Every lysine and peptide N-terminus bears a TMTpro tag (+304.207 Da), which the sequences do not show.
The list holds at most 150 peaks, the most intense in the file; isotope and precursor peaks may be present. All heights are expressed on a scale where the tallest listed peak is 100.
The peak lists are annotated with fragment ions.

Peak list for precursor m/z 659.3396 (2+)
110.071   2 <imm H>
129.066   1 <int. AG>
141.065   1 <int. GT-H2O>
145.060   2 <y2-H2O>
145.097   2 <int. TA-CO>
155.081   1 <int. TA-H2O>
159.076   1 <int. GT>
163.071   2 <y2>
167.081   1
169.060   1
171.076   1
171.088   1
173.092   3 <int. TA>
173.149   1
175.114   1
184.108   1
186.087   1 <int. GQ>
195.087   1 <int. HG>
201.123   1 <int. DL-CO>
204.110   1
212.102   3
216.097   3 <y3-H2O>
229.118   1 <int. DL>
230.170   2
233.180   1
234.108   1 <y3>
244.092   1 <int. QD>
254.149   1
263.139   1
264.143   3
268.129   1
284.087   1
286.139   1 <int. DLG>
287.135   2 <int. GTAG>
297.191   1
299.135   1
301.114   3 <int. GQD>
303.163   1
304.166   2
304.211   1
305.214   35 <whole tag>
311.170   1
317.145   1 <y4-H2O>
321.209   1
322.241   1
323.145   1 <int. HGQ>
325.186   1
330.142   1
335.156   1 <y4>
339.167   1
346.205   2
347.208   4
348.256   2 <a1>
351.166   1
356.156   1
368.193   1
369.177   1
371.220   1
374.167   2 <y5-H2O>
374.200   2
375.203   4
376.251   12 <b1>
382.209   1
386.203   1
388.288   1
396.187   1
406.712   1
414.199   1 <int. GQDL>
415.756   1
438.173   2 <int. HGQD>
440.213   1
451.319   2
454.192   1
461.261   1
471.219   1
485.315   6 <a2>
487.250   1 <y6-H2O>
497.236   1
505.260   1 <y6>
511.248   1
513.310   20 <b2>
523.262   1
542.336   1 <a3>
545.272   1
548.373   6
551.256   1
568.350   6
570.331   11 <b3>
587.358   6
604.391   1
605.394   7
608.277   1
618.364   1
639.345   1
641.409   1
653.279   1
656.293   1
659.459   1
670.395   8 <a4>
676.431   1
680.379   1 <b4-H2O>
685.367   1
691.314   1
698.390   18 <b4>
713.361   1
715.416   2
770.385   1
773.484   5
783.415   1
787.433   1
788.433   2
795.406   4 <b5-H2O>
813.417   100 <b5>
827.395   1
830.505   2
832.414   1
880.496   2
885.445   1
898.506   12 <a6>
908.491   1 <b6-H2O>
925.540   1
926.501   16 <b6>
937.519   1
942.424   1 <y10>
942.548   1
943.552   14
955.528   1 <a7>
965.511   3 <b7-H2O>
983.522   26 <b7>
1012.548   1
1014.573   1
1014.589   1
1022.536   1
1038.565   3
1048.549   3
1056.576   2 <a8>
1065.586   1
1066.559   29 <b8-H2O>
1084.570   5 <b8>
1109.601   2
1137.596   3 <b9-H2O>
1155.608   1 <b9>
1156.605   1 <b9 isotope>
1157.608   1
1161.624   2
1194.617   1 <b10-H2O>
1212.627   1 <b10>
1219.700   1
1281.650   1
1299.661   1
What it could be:
- AHGQDLGTAGS 99%
Elemental formula: C48[13C]7H89N15[15N]2O20 | Precursor error: +0.1 ppm | Share of listed intensity explained: 73% | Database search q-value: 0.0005 | Peptide ends: one end was not made by the enzyme

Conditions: Source organism: Mus musculus. Conditions of this sample: strain: C57BL/6J; genotype: wild type; mixed in run: ages 6, 15, 24 and 30 months. Proteolytic enzyme: trypsin. The measurements were made on Orbitrap Fusion Lumos.